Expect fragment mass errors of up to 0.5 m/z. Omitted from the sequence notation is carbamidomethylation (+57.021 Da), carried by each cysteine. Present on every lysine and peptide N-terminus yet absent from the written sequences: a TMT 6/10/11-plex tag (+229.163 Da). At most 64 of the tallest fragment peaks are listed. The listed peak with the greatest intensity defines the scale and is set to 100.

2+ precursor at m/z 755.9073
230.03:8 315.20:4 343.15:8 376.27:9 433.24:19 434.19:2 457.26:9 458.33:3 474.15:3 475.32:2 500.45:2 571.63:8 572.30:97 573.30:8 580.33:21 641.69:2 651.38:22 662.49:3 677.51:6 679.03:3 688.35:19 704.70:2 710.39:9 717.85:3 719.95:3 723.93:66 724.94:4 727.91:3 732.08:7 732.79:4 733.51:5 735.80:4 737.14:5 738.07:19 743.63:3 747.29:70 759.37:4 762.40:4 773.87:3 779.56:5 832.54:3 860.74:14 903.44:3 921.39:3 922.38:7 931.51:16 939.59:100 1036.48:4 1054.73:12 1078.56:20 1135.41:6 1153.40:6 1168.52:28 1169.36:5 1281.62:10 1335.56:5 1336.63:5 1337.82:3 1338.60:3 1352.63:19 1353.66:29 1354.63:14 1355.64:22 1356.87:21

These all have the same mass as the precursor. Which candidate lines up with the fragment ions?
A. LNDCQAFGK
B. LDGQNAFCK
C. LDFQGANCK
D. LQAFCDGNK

Option A, LNDCQAFGK.

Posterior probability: 99%
Fragment assignments: 315.20: a1 | 343.15: b1 | 376.27: y1 | 433.24: y2 | 434.19: y2 isotope | 457.26: b2 | 458.33: b2 isotope | 572.30: b3 | 573.30: b3 isotope | 580.33: y3 | 651.38: y4 | 747.29: precursor-H2O++ | 762.40: y5-NH3 | 779.56: y5 | 903.44: a6 | 922.38: y6-NH3 | 931.51: b6 | 939.59: y6 | 1036.48: y7-H2O | 1078.56: b7 | 1135.41: b8 | 1168.52: y8 | 1169.36: y8 isotope